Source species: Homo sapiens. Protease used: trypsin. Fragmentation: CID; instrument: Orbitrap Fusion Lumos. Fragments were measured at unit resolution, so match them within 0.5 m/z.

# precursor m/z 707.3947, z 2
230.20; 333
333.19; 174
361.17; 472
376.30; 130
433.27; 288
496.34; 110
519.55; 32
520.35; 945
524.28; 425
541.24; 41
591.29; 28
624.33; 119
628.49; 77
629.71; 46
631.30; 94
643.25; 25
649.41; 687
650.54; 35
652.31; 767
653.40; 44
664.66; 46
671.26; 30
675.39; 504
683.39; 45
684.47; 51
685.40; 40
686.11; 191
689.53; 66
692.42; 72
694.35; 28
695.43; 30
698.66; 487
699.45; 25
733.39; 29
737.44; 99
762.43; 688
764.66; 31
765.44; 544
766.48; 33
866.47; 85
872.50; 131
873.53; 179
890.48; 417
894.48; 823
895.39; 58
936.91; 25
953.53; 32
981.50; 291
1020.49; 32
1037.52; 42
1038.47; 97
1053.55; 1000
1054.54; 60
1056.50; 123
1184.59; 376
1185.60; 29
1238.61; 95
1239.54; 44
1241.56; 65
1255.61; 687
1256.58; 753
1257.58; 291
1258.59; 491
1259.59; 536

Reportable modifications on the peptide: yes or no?
Yes, the peptide carries a TMT 6/10/11-plex tag on the N-terminus and a TMT 6/10/11-plex tag on K8.

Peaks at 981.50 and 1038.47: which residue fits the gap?
The gap is 56.97, which matches glycine (G), residue mass 57.02.

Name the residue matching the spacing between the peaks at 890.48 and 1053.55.
The peaks are 163.07 apart, matching tyrosine (Y) with residue mass 163.06.

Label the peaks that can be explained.
376.30 is y1 +K[TMT6plex], 433.27 is y2 +G, 520.35 is y3 +S, 649.41 is y4 +E, 762.43 is y5 +L, 890.48 is y6 +Q, 1053.55 is y7 +Y, 361.17 is b1 +[TMT6plex]-M, 524.28 is b2 +Y, 652.31 is b3 +Q, 765.44 is b4 +L, 894.48 is b5 +E, 981.50 is b6 +S, 1038.47 is b7 +G, 631.30 is y4-H2O, 872.50 is y6-H2O, 873.53 is y6-NH3, 1020.49 is b7-H2O, 333.19 is a1, 496.34 is a2, 624.33 is a3, 737.44 is a4, 866.47 is a5, 953.53 is a6, 698.66 is precursor-H2O++, 650.54 is y4 M+1, 653.40 is b3 M+1, 766.48 is b4 M+1, 895.39 is b5 M+1, 1054.54 is y7 M+1

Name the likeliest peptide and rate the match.
[TMT6plex]-MYQLESGK[TMT6plex]
Conf.: 0.99

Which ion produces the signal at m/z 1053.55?
Peak at m/z 1053.55, assigned y7: the last 7 residues (YQLESGK), charge 1+.

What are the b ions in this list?
b1, b2, b3, b4, b5, b6 and b7.

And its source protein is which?
TBC1 domain family member 7 (TBC1D7, Q9P0N9), residues 111 to 118.